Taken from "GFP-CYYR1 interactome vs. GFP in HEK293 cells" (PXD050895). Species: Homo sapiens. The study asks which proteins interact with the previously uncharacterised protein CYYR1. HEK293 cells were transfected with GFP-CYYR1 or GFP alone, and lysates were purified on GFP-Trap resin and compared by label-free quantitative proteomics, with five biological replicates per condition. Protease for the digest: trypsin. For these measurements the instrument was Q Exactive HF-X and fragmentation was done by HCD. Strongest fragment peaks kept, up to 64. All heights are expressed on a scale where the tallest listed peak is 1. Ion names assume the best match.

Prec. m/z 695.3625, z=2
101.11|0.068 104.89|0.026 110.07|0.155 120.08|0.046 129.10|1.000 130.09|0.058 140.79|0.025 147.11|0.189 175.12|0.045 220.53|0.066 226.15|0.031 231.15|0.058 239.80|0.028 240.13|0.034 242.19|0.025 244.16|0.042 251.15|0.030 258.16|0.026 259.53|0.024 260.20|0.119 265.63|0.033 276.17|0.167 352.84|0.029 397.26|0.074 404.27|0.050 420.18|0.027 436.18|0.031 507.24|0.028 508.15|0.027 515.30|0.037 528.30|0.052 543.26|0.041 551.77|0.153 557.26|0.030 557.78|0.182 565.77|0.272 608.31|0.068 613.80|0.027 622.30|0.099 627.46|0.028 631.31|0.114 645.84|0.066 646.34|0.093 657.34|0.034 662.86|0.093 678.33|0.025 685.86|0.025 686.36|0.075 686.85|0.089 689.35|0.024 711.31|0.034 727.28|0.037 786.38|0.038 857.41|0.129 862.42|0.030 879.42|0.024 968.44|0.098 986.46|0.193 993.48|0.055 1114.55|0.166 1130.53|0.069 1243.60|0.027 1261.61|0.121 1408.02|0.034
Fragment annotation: 147.11 y1 +K; 260.20 y2 +I; 397.26 y3 +H; 528.30 y4 +M; 657.34 y5 +E; 786.38 y6 +E; 857.41 y7 +A; 986.46 y8 +E; 1114.55 y9 +K; 557.78 y9^2; 1261.61 y10 +F; 631.31 y10^2; 276.17 b2 +KF; 404.27 b3 +K; 862.42 b7; 993.48 b8 +M; 1130.53 b9 +H; 565.77 b9^2; 1243.60 b10 +I; 622.30 b10^2; 129.10 y1-18; 130.09 y1-17; 242.19 y2-18; 968.44 y8-18; 258.16 b2-18; 515.30 b4-18; 557.26 b9-17^2; 613.80 b10-17^2; 101.11 a1; 686.36 prec-18^2; 686.85 prec-17^2; 251.15 int(HI); 110.07 immonium H; 120.08 immonium F
Candidate sequences:
  KFKEAEEMHIK: secure, 99%
Calculated mass: 1388.7122 Da; Intensity explained: 75%; Organism: Homo sapiens; Order taken from the database: none